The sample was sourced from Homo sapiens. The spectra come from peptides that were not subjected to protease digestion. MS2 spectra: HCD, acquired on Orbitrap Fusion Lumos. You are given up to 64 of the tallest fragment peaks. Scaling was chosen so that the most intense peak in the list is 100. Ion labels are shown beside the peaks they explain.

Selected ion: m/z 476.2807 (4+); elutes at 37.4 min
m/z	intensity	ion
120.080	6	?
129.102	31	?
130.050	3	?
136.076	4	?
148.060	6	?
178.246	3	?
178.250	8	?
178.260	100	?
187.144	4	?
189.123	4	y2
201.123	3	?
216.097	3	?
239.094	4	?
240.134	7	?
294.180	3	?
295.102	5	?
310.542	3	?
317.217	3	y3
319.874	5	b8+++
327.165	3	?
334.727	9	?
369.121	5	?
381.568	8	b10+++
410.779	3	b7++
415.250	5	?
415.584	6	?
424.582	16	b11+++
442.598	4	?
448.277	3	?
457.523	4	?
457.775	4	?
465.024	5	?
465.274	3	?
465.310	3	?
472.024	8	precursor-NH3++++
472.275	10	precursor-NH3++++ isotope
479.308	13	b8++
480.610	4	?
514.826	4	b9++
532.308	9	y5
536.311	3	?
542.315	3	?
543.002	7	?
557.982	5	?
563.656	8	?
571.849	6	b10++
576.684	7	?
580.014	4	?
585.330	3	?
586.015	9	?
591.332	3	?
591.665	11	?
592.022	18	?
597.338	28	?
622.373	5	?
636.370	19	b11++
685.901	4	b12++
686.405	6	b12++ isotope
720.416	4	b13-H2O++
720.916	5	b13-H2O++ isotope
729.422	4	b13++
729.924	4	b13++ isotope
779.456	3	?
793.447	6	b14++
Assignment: LRARLLPHANEVSQKIG
Match probability: 0.99
Monoisotopic mass: 1901.0959 Da | Share of listed intensity explained: 27% | Cleavages seen: 9 of 16 | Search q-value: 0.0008